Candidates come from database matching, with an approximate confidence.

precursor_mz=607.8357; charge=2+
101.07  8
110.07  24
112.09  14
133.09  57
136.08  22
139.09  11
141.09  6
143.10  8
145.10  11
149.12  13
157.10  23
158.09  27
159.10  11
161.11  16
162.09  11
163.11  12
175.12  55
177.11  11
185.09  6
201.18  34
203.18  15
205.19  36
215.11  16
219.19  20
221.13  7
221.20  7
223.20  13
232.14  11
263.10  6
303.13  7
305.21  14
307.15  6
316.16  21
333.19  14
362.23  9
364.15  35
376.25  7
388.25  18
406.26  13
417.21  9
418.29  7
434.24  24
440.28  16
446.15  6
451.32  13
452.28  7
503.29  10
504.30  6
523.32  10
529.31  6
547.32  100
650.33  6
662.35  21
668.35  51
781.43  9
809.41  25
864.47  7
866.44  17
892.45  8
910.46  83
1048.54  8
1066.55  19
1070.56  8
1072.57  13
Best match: [iTRAQ8plex]-TFDITTGR - almost certain
Mods: an iTRAQ 8-plex tag on the N-terminus; Chemical formula: C46[13C]7H87N14[15N]O17; Mass error: -3.4 ppm; Cleavages seen: 7 of 7; Neutral mass: 1213.657 Da
Ion assignments: [(547.32, "y5"), (175.12, "y1"), (668.35, "b3"), (158.09, "y1-NH3"), (809.41, "y7"), (434.24, "y4"), (662.35, "y6"), (316.16, "y3-NH3"), (215.11, "y2-NH3"), (112.09, "immonium R-NH3"), (333.19, "y3"), (406.26, "b1"), (232.14, "y2"), (417.21, "y4-NH3"), (781.43, "b4"), (864.47, "b5-H2O"), (529.31, "y5-H2O")]

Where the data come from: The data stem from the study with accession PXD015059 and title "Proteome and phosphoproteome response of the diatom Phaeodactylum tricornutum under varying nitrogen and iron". The sample was obtained from Phaeodactylum tricornutum. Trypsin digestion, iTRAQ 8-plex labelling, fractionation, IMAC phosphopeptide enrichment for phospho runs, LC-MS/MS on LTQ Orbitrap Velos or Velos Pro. Conditions of this sample: material: cells. The proteins had been digested by trypsin. For these measurements the instrument was LTQ Orbitrap Velos.